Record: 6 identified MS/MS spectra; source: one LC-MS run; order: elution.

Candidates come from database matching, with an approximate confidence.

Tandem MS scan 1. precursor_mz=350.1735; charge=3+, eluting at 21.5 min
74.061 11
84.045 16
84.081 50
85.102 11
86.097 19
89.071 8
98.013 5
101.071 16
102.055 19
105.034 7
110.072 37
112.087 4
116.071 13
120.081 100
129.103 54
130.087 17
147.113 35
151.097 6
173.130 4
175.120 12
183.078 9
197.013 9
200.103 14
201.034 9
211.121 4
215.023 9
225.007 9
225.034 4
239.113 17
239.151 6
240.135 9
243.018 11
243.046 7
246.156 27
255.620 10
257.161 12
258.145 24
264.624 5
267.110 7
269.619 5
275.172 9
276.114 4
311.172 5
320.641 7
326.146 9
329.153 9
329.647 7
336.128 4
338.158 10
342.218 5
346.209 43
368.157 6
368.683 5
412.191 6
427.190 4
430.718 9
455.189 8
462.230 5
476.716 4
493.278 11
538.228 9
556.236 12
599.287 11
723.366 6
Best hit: STHETFAQK
Conf.: confident, 99%
Other candidates: n/a
Chemical formula: C45H69N13O16
Precursor mass error: +0.1 ppm
Share of listed intensity explained: 65%
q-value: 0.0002
Neutral mass: 1047.499 Da
Peaks accounted for:
74.061 11 y1²⁺
84.045 16 imm. E-H2O
84.081 50 imm. K-NH3
85.102 11 ?
86.097 19 ?
89.071 8 ?
98.013 5 ?
101.071 16 imm. Q
102.055 19 imm. E
105.034 7 ?
110.072 37 imm. H
112.087 4 ?
116.071 13 ?
120.081 100 imm. F
129.103 54 y1-H2O
130.087 17 y1-NH3
147.113 35 y1
151.097 6 ?
173.130 4 ?
175.120 12 ?
183.078 9 ?
197.013 9 ?
200.103 14 AQ internal
201.034 9 ?
211.121 4 TH-CO internal
215.023 9 ?
225.007 9 ?
225.034 4 ?
239.113 17 TH internal
239.151 6 ?
240.135 9 ?
243.018 11 ?
243.046 7 ?
246.156 27 ?
255.620 10 ?
257.161 12 y2-H2O
258.145 24 y2-NH3
264.624 5 ?
267.110 7 HE internal
269.619 5 b5-H2O²⁺
275.172 9 y2
276.114 4 ?
311.172 5 ?
320.641 7 ?
326.146 9 b3
329.153 9 ?
329.647 7 ?
336.128 4 ?
338.158 10 ?
342.218 5 ?
346.209 43 y3
368.157 6 THE internal
368.683 5 ?
412.191 6 ?
427.190 4 ?
430.718 9 y7²⁺
455.189 8 b4
462.230 5 ?
476.716 4 ?
493.278 11 y4
538.228 9 b5-H2O
556.236 12 b5
599.287 11 ?
723.366 6 y6

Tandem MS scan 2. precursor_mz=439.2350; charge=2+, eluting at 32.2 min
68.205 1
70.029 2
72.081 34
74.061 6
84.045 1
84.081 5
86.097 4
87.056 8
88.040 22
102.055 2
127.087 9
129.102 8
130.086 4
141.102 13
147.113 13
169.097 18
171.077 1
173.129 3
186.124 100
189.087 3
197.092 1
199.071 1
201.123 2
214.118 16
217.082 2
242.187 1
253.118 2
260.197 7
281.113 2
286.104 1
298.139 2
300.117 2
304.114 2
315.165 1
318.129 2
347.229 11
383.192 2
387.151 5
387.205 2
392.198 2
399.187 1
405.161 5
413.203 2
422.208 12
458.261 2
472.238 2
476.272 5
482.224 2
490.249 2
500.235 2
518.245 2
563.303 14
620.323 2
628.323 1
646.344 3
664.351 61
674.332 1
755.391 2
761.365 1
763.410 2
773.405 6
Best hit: NVTSESLK
Conf.: confident, 99%
Other candidates: n/a
Chemical formula: C36H64N10O15
Precursor mass error: +0.2 ppm
Share of listed intensity explained: 73%
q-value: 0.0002
Neutral mass: 876.455 Da
Peaks accounted for:
68.205 1 ?
70.029 2 ?
72.081 34 imm. V
74.061 6 imm. T
84.045 1 imm. E-H2O
84.081 5 imm. K-NH3
86.097 4 imm. L/I
87.056 8 a1
88.040 22 ?
102.055 2 imm. E
127.087 9 ?
129.102 8 y1-H2O
130.086 4 y1-NH3
141.102 13 ?
147.113 13 y1
169.097 18 ?
171.077 1 TS-H2O internal
173.129 3 VT-CO internal
186.124 100 a2
189.087 3 TS internal
197.092 1 b2-NH3
199.071 1 SE-H2O internal
201.123 2 VT internal
214.118 16 b2
217.082 2 SE internal
242.187 1 y2-H2O
253.118 2 ?
260.197 7 y2
281.113 2 ?
286.104 1 SES-H2O internal
298.139 2 b3-NH3
300.117 2 TSE-H2O internal
304.114 2 SES internal
315.165 1 b3
318.129 2 TSE internal
347.229 11 y3
383.192 2 ?
387.151 5 ?
387.205 2 ?
392.198 2 ?
399.187 1 ?
405.161 5 TSES internal
413.203 2 ?
422.208 12 ?
458.261 2 y4-H2O
472.238 2 ?
476.272 5 y4
482.224 2 ?
490.249 2 ?
500.235 2 ?
518.245 2 ?
563.303 14 y5
620.323 2 ?
628.323 1 ?
646.344 3 y6-H2O
664.351 61 y6
674.332 1 ?
755.391 2 ?
761.365 1 ?
763.410 2 ?
773.405 6 ?

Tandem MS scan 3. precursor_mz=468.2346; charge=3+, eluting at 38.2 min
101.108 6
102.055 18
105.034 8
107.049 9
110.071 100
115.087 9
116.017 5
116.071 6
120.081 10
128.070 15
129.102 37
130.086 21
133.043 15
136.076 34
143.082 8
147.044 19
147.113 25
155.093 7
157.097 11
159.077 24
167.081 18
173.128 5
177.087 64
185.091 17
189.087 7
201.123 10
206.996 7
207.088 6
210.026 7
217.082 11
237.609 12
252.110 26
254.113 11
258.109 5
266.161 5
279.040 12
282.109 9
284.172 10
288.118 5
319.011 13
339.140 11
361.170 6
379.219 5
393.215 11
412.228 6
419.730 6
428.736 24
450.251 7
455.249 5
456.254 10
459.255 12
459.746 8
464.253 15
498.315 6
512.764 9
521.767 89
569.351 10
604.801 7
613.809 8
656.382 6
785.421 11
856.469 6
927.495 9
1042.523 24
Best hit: KRAAAASEAADPSSA
Conf.: confident, 99%
Other candidates: n/a
Chemical formula: C56H95N19O23
Precursor mass error: -2.0 ppm
Share of listed intensity explained: 39%
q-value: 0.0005
Neutral mass: 1401.682 Da
Peaks accounted for:
101.108 6 a1
102.055 18 imm. E
105.034 8 ?
107.049 9 ?
110.071 100 ?
115.087 9 ?
116.017 5 ?
116.071 6 ?
120.081 10 ?
128.070 15 ?
129.102 37 ?
130.086 21 ?
133.043 15 ?
136.076 34 ?
143.082 8 ?
147.044 19 ?
147.113 25 ?
155.093 7 ?
157.097 11 ?
159.077 24 y2-H2O
167.081 18 ?
173.128 5 ?
177.087 64 y2
185.091 17 ?
189.087 7 ?
201.123 10 ?
206.996 7 ?
207.088 6 ?
210.026 7 ?
217.082 11 ?
237.609 12 ?
252.110 26 ?
254.113 11 ?
258.109 5 AAD internal
266.161 5 ?
279.040 12 ?
282.109 9 ?
284.172 10 ?
288.118 5 ASE internal
319.011 13 ?
339.140 11 ?
361.170 6 y4
379.219 5 ?
393.215 11 b8²⁺
412.228 6 ?
419.730 6 b9-H2O²⁺
428.736 24 b9²⁺
450.251 7 ?
455.249 5 b10-H2O²⁺
456.254 10 ?
459.255 12 ?
459.746 8 ?
464.253 15 b10²⁺
498.315 6 b5
512.764 9 b11-H2O²⁺
521.767 89 b11²⁺
569.351 10 b6
604.801 7 b13-H2O²⁺
613.809 8 b13²⁺
656.382 6 b7
785.421 11 b8
856.469 6 b9
927.495 9 b10
1042.523 24 b11

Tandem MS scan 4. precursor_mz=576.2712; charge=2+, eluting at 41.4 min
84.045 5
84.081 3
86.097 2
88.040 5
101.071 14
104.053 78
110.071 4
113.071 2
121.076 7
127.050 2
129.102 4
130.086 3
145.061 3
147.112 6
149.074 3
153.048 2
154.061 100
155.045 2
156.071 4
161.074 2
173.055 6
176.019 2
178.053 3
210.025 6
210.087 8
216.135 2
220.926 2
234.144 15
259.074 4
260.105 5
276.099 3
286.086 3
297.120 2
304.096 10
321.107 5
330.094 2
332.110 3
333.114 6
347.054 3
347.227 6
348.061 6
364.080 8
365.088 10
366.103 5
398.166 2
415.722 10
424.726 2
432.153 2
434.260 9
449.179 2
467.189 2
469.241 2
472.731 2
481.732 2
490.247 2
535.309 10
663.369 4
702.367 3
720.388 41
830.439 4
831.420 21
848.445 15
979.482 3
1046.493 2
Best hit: DGMQGQTSLSK
Conf.: confident, 99%
Other candidates: n/a
Chemical formula: C45H78N14O19S
Precursor mass error: -0.9 ppm
Share of listed intensity explained: 58%
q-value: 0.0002
Neutral mass: 1150.528 Da
Peaks accounted for:
84.045 5 imm. Q-NH3
84.081 3 imm. K-NH3
86.097 2 imm. L/I
88.040 5 a1
101.071 14 imm. Q
104.053 78 imm. M
110.071 4 ?
113.071 2 ?
121.076 7 ?
127.050 2 ?
129.102 4 y1-H2O
130.086 3 y1-NH3
145.061 3 a2
147.112 6 y1
149.074 3 ?
153.048 2 ?
154.061 100 ?
155.045 2 b2-H2O
156.071 4 ?
161.074 2 ?
173.055 6 b2
176.019 2 ?
178.053 3 ?
210.025 6 ?
210.087 8 ?
216.135 2 y2-H2O
220.926 2 ?
234.144 15 y2
259.074 4 ?
260.105 5 MQ internal
276.099 3 a3
286.086 3 b3-H2O
297.120 2 ?
304.096 10 b3
321.107 5 ?
330.094 2 ?
332.110 3 ?
333.114 6 ?
347.054 3 ?
347.227 6 y3
348.061 6 ?
364.080 8 ?
365.088 10 ?
366.103 5 ?
398.166 2 ?
415.722 10 y8-H2O²⁺
424.726 2 y8²⁺
432.153 2 b4
434.260 9 y4
449.179 2 ?
467.189 2 ?
469.241 2 ?
472.731 2 ?
481.732 2 y9-NH3²⁺
490.247 2 y9²⁺
535.309 10 y5
663.369 4 y6
702.367 3 ?
720.388 41 y7
830.439 4 y8-H2O
831.420 21 y8-NH3
848.445 15 y8
979.482 3 y9
1046.493 2 ?

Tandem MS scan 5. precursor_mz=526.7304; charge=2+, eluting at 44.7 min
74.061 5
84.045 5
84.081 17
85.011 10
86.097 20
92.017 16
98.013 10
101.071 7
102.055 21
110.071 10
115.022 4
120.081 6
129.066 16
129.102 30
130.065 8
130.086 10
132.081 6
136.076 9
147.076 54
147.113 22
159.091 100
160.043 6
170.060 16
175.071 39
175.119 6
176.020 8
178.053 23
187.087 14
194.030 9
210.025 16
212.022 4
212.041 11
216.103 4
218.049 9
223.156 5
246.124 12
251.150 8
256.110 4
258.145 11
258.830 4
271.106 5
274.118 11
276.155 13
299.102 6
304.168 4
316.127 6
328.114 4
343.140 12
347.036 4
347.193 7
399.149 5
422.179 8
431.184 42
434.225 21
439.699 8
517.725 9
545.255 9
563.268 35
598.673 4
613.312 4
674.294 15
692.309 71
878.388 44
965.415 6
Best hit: SSWEESAEK
Conf.: confident, 99%
Other candidates: n/a
Chemical formula: C44H65N11O19
Precursor mass error: +0.4 ppm
Share of listed intensity explained: 67%
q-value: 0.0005
Neutral mass: 1051.446 Da
Peaks accounted for:
74.061 5 ?
84.045 5 imm. E-H2O
84.081 17 imm. K-NH3
85.011 10 ?
86.097 20 ?
92.017 16 ?
98.013 10 ?
101.071 7 ?
102.055 21 imm. E
110.071 10 ?
115.022 4 ?
120.081 6 ?
129.066 16 ?
129.102 30 y1-H2O
130.065 8 ?
130.086 10 y1-NH3
132.081 6 ?
136.076 9 ?
147.076 54 a2
147.113 22 y1
159.091 100 imm. W
160.043 6 ?
170.060 16 ?
175.071 39 b2
175.119 6 ?
176.020 8 ?
178.053 23 ?
187.087 14 ?
194.030 9 ?
210.025 16 ?
212.022 4 ?
212.041 11 ?
216.103 4 ?
218.049 9 ?
223.156 5 ?
246.124 12 SW-CO internal
251.150 8 ?
256.110 4 SW-H2O internal
258.145 11 y2-H2O
258.830 4 ?
271.106 5 ?
274.118 11 SW internal
276.155 13 y2
299.102 6 ?
304.168 4 ?
316.127 6 WE internal
328.114 4 ?
343.140 12 b3-H2O
347.036 4 ?
347.193 7 y3
399.149 5 ?
422.179 8 ?
431.184 42 y7-NH3²⁺
434.225 21 y4
439.699 8 y7²⁺
517.725 9 precursor-H2O²⁺
545.255 9 y5-H2O
563.268 35 y5
598.673 4 ?
613.312 4 ?
674.294 15 y6-H2O
692.309 71 y6
878.388 44 y7
965.415 6 y8

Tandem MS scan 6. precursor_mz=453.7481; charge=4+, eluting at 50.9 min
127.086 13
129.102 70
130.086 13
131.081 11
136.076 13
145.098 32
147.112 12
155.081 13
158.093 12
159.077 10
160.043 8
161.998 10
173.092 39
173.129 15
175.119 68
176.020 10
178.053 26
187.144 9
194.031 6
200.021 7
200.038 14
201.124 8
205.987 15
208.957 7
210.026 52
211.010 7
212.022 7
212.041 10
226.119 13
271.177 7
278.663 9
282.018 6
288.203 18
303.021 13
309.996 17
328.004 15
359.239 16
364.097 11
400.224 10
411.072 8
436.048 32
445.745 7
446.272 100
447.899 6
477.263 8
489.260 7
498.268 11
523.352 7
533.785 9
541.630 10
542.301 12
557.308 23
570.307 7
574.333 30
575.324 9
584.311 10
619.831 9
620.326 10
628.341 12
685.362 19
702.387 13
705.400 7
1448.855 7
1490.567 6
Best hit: ATGGNKTKTPGPGAQSALR
Conf.: confident, 99%
Other candidates: n/a
Chemical formula: C75H130N26O26
Precursor mass error: -0.9 ppm
Share of listed intensity explained: 48%
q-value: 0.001
Neutral mass: 1810.963 Da
Peaks accounted for:
127.086 13 ?
129.102 70 ?
130.086 13 ?
131.081 11 TG-CO internal
136.076 13 ?
145.098 32 a2
147.112 12 ?
155.081 13 b2-H2O
158.093 12 y1-NH3
159.077 10 TG internal
160.043 8 ?
161.998 10 ?
173.092 39 b2
173.129 15 ?
175.119 68 y1
176.020 10 ?
178.053 26 ?
187.144 9 ?
194.031 6 ?
200.021 7 ?
200.038 14 ?
201.124 8 ?
205.987 15 ?
208.957 7 ?
210.026 52 ?
211.010 7 ?
212.022 7 ?
212.041 10 ?
226.119 13 PGA internal
271.177 7 y2-NH3
278.663 9 y5-H2O²⁺
282.018 6 ?
288.203 18 y2
303.021 13 ?
309.996 17 ?
328.004 15 ?
359.239 16 y3
364.097 11 ?
400.224 10 y8²⁺
411.072 8 ?
436.048 32 ?
445.745 7 ?
446.272 100 y4
447.899 6 ?
477.263 8 y10²⁺
489.260 7 ?
498.268 11 b11-H2O²⁺
523.352 7 ?
533.785 9 ?
541.630 10 ?
542.301 12 ?
557.308 23 y5-NH3
570.307 7 ?
574.333 30 y5
575.324 9 ?
584.311 10 b13²⁺
619.831 9 b14²⁺
620.326 10 ?
628.341 12 y6-NH3
685.362 19 y7-NH3
702.387 13 y7
705.400 7 ?
1448.855 7 ?
1490.567 6 ?

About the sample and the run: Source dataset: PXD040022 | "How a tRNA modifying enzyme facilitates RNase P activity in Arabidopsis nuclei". The sample was sourced from Nicotiana benthamiana. The study examines protein partners of Arabidopsis nuclear RNase P and RNase Z, focusing on the tRNA methyltransferase TRM1A. Tagged Arabidopsis TRM1A (CFP-HA) was transiently expressed in Nicotiana benthamiana leaves, alone or together with FLAG-tagged nuclear RNase Z (TRZ3), and co-purifying proteins were identified by immunoprecipitation and mass spectrometry in triplicate. Experimental condition: material: leaves; extract: immunoprecipitation. Cleavage enzyme: trypsin. Mass spectrometer: Q Exactive.